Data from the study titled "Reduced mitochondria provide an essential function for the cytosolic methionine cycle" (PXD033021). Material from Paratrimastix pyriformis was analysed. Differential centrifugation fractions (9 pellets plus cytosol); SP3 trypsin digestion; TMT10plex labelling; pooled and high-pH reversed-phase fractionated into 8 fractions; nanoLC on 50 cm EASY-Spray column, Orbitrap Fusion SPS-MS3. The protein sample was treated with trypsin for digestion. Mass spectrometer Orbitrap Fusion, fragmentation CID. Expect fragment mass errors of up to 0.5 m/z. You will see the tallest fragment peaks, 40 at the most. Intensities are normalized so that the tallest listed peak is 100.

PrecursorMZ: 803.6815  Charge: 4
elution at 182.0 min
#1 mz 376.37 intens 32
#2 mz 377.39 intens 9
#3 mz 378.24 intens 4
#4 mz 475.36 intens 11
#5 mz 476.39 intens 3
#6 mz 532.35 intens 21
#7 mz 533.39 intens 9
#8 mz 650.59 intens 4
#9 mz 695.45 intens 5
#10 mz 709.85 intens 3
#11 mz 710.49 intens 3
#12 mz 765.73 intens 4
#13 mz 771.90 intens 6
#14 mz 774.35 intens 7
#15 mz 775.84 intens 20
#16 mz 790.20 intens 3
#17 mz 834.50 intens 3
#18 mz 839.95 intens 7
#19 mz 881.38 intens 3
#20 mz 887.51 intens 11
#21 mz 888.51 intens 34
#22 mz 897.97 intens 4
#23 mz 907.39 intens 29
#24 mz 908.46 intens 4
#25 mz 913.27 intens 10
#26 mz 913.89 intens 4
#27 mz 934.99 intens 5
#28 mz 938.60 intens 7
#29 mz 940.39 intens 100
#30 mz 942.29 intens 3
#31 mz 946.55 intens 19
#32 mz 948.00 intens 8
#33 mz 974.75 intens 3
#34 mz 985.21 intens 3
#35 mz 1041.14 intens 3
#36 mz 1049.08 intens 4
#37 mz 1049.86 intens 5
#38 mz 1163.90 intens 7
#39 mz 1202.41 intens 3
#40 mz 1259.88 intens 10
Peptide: [TMT6plex]-LFVANLPFSVTSEQLAQSFADYGVK[TMT6plex] + a sodium ion in place of a proton (+21.982 Da) (site open) (low)
Measured neutral mass: 3210.697 Da
Annotation: 376.37 = y1 | 475.36 = y2 | 532.35 = y3 | 695.45 = y4 | 881.38 = y6 | 948.00 = y15²⁺ | 1041.14 = y17²⁺ | 774.35 = b5 | 887.51 = b6 | 985.21 = b16²⁺ | 1049.08 = b17²⁺ | 888.51 = y14-H2O²⁺ | 940.39 = b15-H2O²⁺ | 377.39 = y1 iso1 | 476.39 = y2 iso1 | 533.39 = y3 iso1